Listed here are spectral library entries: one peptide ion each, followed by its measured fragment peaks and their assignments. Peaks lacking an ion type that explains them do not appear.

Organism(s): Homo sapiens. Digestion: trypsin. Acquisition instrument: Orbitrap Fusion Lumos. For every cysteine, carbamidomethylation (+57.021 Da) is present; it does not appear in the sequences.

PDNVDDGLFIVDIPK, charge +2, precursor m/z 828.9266
[147.112,18] (y1)
[185.092,16] (a2)
[213.087,33] (b2)
[226.154,15] (y2-H2O)
[230.076,7] (int(DN))
[244.165,100] (y2)
[261.160,8] (int(LF))
[327.130,60] (b3)
[357.250,15] (y3)
[398.204,24] (a4)
[426.196,18] (b4)
[472.278,15] (y4)
[475.255,9] (int(FIVD))
[541.225,18] (b5)
[571.344,11] (y5)
[656.246,10] (b6)
[831.498,9] (y7)
[973.434,15] (b9)
[1001.606,8] (y9)
[1116.625,10] (y10)
[1231.656,31] (y11)
Reliability: 99%

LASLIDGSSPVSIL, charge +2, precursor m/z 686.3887
[157.133,88] (a2)
[185.128,100] (b2)
[227.174,26] (y2-H2O)
[245.185,51] (y2)
[254.148,59] (b3-H2O)
[272.160,46] (b3)
[357.250,28] (a4)
[367.233,53] (b4-H2O)
[385.244,58] (b4)
[429.235,33] (int(SLID))
[498.329,30] (b5)
[528.337,25] (y5)
[613.356,41] (b6)
[739.393,34] (b8-H2O)
[826.430,87] (b9-H2O)
[844.432,40] (b9)
[1109.582,50] (b12-H2O)
Reliability: 99%

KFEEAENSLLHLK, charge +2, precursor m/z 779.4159
[147.112,25] (y1)
[223.155,20] (int(LH-CO))
[249.124,12] (int(FE-CO))
[251.151,50] (int(LH))
[258.160,18] (b2-H2O)
[260.197,38] (y2)
[276.171,17] (b2)
[277.118,16] (int(FE))
[330.133,11] (int(EEA))
[364.236,10] (int(LLH))
[387.203,25] (b3-H2O)
[397.257,79] (y3)
[405.214,19] (b3)
[406.160,12] (int(FEE))
[510.344,27] (y4)
[516.253,13] (b4-H2O)
[649.825,47] (b11 2+)
[706.367,24] (b12 2+)
[710.458,26] (y6)
[715.368,11] (y12 2+)
[770.912,42] (prec-NH3 2+)
[824.506,38] (y7)
[917.414,14] (b8-H2O)
[953.547,42] (y8)
[1024.580,56] (y9)
[1048.504,37] (b9)
[1133.594,13] (a10)
[1135.596,11] (y10-H2O)
[1136.585,14] (y10-NH3)
[1143.567,14] (b10-H2O)
[1144.570,18] (b10-NH3)
[1153.629,50] (y10)
[1161.585,100] (b10)
[1264.654,19] (y11-H2O)
[1282.673,89] (y11)
[1298.658,21] (b11)
[1411.746,10] (b12)
[1412.729,12] (y12-NH3)
[1429.744,63] (y12)
Reliability: 99%

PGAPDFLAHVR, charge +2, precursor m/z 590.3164
[110.071,5] (Imm-H)
[120.080,13] (Imm-F)
[127.086,9] (a2)
[155.081,74] (b2)
[175.119,15] (y1)
[185.092,4] (int(PD-CO))
[198.124,5] (a3)
[213.087,19] (int(PD))
[226.119,52] (b3)
[257.162,3] (y2-NH3)
[274.188,6] (y2)
[284.124,4] (int(APD))
[323.169,3] (b4)
[360.157,10] (int(PDF))
[371.724,3] (y6 2+)
[394.219,5] (y3-NH3)
[411.247,11] (y3)
[429.236,3] (y7 2+)
[438.197,6] (b5)
[465.259,2] (y4-NH3)
[469.256,3] (int(FLAH))
[473.240,3] (int(PDFL))
[477.763,28] (y8 2+)
[482.285,25] (y4)
[513.281,9] (y9 2+)
[544.280,3] (int(PDFLA))
[595.368,21] (y5)
[681.339,5] (int(PDFLAH))
[725.417,3] (y6-NH3)
[742.437,48] (y6)
[857.464,30] (y7)
[937.485,6] (y8-NH3)
[954.516,100] (y8)
[1025.550,11] (y9)
[1065.555,3] (y10-NH3)
[1082.575,37] (y10)
Reliability: 99%